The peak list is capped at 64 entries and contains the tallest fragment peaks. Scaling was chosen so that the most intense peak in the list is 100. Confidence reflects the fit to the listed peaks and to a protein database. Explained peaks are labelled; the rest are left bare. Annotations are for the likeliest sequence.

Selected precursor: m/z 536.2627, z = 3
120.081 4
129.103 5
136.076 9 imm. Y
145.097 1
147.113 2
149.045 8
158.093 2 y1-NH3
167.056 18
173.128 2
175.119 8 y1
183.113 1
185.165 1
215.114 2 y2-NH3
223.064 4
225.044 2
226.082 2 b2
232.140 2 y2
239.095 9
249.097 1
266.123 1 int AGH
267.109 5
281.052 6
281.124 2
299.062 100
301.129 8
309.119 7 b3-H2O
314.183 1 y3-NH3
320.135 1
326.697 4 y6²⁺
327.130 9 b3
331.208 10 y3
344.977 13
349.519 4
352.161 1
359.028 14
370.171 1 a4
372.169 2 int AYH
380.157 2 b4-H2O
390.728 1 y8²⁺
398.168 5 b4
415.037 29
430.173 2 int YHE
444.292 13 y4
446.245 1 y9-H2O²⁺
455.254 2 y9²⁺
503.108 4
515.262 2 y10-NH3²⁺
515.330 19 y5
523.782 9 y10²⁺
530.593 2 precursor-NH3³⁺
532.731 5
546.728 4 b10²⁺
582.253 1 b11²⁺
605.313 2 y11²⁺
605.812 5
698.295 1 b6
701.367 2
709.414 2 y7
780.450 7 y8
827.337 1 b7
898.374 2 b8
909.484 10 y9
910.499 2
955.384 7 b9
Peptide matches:
  [Gln->pyro-Glu]-QNTAYHEAGHAIVGR (99%)
Modified residues: cyclisation to pyroglutamate on the N-terminus
Formula: C69H103N23O22
Precursor error: +0.9 ppm
Measured neutral mass: 1605.766 Da
Order not shown by the fragments: Q1-N2

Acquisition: Digested with trypsin. MS instrument: Q Exactive.